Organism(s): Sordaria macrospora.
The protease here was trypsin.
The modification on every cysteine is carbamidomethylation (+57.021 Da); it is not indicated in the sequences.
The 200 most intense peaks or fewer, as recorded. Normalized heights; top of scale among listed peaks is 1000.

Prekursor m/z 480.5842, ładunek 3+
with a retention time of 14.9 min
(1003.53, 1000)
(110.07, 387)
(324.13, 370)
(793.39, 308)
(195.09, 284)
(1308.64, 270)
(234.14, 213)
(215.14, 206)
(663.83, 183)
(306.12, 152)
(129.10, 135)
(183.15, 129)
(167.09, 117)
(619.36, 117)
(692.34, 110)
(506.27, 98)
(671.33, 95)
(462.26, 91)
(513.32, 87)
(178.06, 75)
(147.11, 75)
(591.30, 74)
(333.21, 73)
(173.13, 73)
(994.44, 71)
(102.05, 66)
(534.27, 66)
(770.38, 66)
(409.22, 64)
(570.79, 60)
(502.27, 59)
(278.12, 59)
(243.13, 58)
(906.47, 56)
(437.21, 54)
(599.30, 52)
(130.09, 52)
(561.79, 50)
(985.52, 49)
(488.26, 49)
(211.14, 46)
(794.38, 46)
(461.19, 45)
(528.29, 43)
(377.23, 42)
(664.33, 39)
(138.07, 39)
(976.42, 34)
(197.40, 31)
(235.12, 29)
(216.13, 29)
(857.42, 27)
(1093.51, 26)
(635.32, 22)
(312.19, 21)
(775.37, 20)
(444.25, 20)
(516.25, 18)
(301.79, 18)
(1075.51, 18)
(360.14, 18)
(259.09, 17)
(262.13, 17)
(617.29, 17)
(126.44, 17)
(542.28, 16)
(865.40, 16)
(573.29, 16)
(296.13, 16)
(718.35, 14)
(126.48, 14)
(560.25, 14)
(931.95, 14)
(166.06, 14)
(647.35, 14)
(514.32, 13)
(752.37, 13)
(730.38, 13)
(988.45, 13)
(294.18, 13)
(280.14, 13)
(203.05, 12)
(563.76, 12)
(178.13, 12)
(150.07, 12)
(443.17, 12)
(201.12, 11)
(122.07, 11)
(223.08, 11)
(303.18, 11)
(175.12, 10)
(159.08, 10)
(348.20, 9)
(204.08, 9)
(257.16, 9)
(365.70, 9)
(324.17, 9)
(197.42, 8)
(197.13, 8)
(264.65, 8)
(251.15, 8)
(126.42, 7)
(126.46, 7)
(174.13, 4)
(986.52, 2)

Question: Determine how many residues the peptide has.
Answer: 13 residues.

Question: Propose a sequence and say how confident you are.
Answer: IEGHPITTEEVSK (confidence 0.99)

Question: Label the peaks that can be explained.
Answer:
m/z 147.11: y(1) +K
m/z 234.14: y(2) +S
m/z 333.21: y(3) +V
m/z 462.26: y(4) +E
m/z 591.30: y(5) +E
m/z 692.34: y(6) +T
m/z 793.39: y(7) +T
m/z 906.47: y(8) +I
m/z 1003.53: y(9) +P
m/z 502.27: y(9) 2+
m/z 570.79: y(10) 2+ +H
m/z 599.30: y(11) 2+ +G
m/z 663.83: y(12) 2+ +E
m/z 243.13: b(2) +IE
m/z 437.21: b(4) +GH
m/z 534.27: b(5) +P
m/z 647.35: b(6) +I
m/z 129.10: y(1)-H2O
m/z 130.09: y(1)-NH3
m/z 216.13: y(2)-H2O
m/z 444.25: y(4)-H2O
m/z 573.29: y(5)-H2O
m/z 775.37: y(7)-H2O
m/z 985.52: y(9)-H2O
m/z 561.79: y(10)-H2O 2+
m/z 1308.64: y(12)-H2O
m/z 516.25: b(5)-H2O
m/z 730.38: b(7)-H2O
m/z 365.70: b(7)-H2O 2+
m/z 215.14: a(2)
m/z 409.22: a(4)
m/z 506.27: a(5)
m/z 619.36: a(6)
m/z 167.09: int GH-CO
m/z 183.15: int PI-CO
m/z 195.09: int GH
m/z 211.14: int PI
m/z 235.12: int HP
m/z 259.09: int EE
m/z 294.18: int PIT-H2O
m/z 306.12: int EGH-H2O
m/z 312.19: int PIT
m/z 324.13: int EGH
m/z 348.20: int HPI
m/z 461.19: int TTEE
m/z 542.28: int PITTE
m/z 671.33: int PITTEE
m/z 102.05: imm. E
m/z 110.07: imm. H
m/z 664.33: y(12) 2+ iso1
m/z 986.52: y(9)-H2O iso1

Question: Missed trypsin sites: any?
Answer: The peptide contains none.

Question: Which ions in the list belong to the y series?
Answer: y1, y2, y3, y4, y5, y6, y7, y8, y9, y10, y11 and y12.

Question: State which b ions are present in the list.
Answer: b2, b4, b5 and b6.